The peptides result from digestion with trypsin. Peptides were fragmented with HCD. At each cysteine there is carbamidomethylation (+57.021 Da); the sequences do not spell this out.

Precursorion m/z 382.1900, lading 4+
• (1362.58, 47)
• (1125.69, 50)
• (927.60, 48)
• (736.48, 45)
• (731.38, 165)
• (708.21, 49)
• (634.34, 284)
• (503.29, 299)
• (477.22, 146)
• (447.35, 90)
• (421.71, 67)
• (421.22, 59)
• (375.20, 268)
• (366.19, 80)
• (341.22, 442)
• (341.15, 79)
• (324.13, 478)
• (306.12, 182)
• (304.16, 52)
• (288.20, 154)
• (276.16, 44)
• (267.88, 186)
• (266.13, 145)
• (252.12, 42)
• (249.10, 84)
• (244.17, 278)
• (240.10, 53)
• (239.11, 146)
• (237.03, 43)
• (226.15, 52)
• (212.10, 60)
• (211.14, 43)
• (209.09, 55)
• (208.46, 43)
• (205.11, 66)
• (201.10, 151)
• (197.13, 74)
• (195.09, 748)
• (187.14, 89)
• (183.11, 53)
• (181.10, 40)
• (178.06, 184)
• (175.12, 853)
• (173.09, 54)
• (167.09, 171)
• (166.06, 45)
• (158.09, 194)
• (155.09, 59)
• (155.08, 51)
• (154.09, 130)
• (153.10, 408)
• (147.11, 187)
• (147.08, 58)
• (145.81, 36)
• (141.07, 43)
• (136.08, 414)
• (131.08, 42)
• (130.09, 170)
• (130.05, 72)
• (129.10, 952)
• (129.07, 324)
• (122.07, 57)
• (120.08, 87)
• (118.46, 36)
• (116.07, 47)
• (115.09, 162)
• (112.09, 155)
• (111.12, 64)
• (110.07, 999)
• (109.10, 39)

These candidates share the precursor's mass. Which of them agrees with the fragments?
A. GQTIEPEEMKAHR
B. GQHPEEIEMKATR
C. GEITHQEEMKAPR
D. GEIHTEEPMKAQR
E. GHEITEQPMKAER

Answer: E

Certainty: confident, 99%
Peaks accounted for:
y1 175.12
y2 304.16
y3 375.20
y4 503.29
y5 634.34
y6 731.38
y6++ 366.19
b2 195.09
b3 324.13
y1-NH3 158.09
y7-H2O++ 421.22
y7-NH3++ 421.71
b3-H2O 306.12
a2 167.09
imm H 110.07
imm R-NH3 112.09